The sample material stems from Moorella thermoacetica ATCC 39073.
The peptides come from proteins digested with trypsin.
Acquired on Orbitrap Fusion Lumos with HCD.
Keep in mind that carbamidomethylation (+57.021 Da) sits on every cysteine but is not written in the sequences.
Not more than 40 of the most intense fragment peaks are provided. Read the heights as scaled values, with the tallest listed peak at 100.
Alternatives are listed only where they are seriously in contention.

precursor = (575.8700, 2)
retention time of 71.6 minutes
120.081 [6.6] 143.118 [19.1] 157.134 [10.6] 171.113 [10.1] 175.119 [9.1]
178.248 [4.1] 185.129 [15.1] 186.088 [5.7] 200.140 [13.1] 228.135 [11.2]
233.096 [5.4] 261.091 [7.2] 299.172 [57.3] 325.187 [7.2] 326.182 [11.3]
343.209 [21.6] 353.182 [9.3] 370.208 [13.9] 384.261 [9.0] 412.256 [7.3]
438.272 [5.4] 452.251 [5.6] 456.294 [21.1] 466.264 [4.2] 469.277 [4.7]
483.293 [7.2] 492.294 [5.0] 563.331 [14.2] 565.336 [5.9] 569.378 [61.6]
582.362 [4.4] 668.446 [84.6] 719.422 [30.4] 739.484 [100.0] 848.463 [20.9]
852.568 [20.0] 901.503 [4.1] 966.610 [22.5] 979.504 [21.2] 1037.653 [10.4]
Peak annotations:
175.119	y1
343.209	y3
456.294	y4
569.378	y5
668.446	y6
739.484	y7
852.568	y8
966.610	y9
1037.653	y10
185.129	b2
299.172	b3
412.256	b4
483.293	b5
582.362	b6
326.182	y3-NH3
466.264	b5-NH3
565.336	b6-NH3
157.134	a2
384.261	a4
186.088	internal AN
200.140	internal NL-CO
228.135	internal NL
370.208	internal ANLA
Putative peptide: IANLAVIIPAR
Chance of being right: 0.99
Mods: none
Theoretical neutral mass: 1149.7234 Da
Precursor mass error: +1.8 ppm
Matched intensity: 75%
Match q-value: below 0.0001
Probable second peptide in the scan: AVMEGVAFGLR, charge 2, m/z 575.31; its peaks: b2 171.113, y4 492.294, y5 563.331, y7 719.422, y8 848.463, y9 979.504